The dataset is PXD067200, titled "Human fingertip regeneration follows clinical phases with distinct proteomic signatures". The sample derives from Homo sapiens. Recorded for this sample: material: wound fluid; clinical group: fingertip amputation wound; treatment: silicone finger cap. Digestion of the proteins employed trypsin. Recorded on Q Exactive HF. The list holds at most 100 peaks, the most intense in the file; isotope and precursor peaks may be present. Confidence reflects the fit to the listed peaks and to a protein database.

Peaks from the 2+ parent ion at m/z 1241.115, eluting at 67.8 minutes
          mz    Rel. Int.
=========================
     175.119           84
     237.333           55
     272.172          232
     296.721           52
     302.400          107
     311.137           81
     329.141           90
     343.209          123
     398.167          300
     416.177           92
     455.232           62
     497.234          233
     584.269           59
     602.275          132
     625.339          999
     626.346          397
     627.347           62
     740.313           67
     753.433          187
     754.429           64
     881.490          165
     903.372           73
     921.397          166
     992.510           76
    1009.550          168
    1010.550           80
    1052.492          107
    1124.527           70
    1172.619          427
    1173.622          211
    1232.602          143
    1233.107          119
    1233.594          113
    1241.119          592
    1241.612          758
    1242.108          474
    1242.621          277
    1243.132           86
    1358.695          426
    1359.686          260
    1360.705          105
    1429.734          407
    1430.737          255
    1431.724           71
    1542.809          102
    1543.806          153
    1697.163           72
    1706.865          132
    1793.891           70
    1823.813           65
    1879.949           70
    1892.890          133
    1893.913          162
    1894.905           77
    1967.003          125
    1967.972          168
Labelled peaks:
  175.119 y1 +R
  272.172 y2 +P
  343.209 y3 +A
  625.339 y6 +PGQ
  753.433 y7 +K
  881.490 y8 +Q
  1009.550 y9 +Q
  1172.619 y10 +Y
  1358.695 y11 +W
  1429.734 y12 +A
  1542.809 y13 +L
  1879.949 y16 +SSY
  1967.003 y17 +S
  329.141 b3 +(+42.01)-ASQ
  416.177 b4 +S
  602.275 b6 +VS
  1052.492 b10
  992.510 y9-17
  311.137 b3-18
  398.167 b4-18
  497.234 b5-18
  584.269 b6-18
  921.397 b9-18
  1232.602 p-17^2
  626.346 y6+i
  627.347 y6+2i
  1010.550 y9+i
  1173.622 y10+i
  1233.107 p-17^2+i
  1430.737 y12+i
  1543.806 y13+i
Sequence: (+42.01)-ASQSVSSSYLAWYQQKPGQAPR
How sure: 0.85
Other contenders: none
Monoisotopic mass: 2480.2084 Da; Intensity explained: 60%; Backbone bonds with an ion: 15 of 21; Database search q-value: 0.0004; Protein's organism: Homo sapiens; Order not fixed by the main ion series: A1-Q3, S7-Y9, P17-Q19